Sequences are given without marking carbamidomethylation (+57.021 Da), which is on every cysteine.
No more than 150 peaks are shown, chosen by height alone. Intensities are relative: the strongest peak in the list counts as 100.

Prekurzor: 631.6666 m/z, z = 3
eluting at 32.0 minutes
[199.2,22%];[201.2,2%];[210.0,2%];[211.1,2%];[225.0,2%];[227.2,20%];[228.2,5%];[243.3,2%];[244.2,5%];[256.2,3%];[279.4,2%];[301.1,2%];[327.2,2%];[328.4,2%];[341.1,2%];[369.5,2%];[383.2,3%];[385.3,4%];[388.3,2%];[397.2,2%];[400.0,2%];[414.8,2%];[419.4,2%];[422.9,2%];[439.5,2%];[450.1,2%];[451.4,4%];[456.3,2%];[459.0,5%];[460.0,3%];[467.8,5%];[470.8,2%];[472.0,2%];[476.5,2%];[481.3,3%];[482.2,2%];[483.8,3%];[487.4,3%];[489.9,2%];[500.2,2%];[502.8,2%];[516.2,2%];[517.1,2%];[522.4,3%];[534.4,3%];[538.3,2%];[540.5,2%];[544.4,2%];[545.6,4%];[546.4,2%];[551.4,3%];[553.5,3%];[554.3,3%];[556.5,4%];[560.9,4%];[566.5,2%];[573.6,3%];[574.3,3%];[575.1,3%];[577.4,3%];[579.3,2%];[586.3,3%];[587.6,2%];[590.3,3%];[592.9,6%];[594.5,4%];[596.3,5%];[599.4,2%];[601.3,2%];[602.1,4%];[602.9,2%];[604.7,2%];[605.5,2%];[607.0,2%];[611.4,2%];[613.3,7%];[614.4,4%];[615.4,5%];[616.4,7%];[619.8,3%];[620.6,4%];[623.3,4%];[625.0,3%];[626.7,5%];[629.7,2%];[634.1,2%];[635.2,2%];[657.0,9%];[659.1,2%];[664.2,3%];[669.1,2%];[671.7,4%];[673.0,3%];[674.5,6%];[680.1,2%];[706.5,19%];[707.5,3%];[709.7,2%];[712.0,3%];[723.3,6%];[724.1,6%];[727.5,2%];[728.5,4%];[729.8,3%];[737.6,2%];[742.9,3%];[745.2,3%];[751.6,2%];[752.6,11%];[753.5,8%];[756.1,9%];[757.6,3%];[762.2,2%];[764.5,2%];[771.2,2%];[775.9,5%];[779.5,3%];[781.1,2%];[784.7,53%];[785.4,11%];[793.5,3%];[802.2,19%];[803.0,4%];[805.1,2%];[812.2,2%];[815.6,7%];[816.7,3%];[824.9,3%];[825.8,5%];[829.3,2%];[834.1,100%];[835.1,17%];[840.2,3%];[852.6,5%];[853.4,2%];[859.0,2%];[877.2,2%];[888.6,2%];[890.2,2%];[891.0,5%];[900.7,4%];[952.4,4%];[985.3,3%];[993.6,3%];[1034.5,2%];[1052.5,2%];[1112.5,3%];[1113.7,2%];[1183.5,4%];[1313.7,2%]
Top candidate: IIVGVVEACHSLGVM[Oxidation]HR
Posterior probability: 0.98
Modifications: oxidation on M15
Formula: C81H137N25O23S2
Monoisotopic mass: 1891.9761 Da
Precursor error: +1.0 ppm
Matched intensity: 35%
Observed mass: 1891.978 Da
Peaks accounted for: 615.4 = y5, 728.5 = y6, 1112.5 = y9, 1183.5 = y10, 657.0 = y11++, 706.5 = y12++, 756.1 = y13++, 784.7 = y14++, 834.1 = y15++, 227.2 = b2, 199.2 = a2, 1113.7 = y9 iso1

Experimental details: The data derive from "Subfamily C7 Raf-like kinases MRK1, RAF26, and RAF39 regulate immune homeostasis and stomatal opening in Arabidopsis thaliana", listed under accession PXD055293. The sample derives from Arabidopsis thaliana. Sample conditions: extract: anti-GFP immunoprecipitation. Proteolytic enzyme: trypsin. The mass spectrometer was Orbitrap Fusion. Fragment tolerance: 0.5 m/z.